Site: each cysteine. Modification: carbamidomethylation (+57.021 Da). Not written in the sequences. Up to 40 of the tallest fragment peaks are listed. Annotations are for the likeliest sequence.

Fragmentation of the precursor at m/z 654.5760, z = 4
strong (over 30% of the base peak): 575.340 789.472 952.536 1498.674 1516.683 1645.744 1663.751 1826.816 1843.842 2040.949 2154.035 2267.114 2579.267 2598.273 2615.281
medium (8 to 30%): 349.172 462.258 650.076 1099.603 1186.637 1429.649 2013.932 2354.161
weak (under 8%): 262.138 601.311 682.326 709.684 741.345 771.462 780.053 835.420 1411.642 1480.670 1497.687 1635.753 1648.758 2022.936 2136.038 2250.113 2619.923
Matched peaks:
262.138  y2
349.172  y3
462.258  y4
575.340  y5
601.311  b5
650.076  p-H2O^4
771.462  y6-H2O
789.472  y6
835.420  b7
952.536  y7
1099.603  y8
1186.637  y9
1411.642  b13-H2O
1429.649  b13
1498.674  b14-H2O
1516.683  b14
1635.753  a15
1645.744  b15-H2O
1663.751  b15
1826.816  b16
2022.936  b17-H2O
2040.949  b17
2136.038  b18-H2O
2154.035  b18
2267.114  b19
2354.161  b20
2615.281  p
Plausible peptides: {"FRPAEPHFTSDGSSFYK(+86.04)IISDK": "40%"}

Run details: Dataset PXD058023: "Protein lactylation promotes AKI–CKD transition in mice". The sample material stems from Mus musculus. Sample details: material: kidney. Digestion protease: trypsin. Spectra from timsTOF Pro. Charge deconvolution was applied to those fragments whose charge was readable.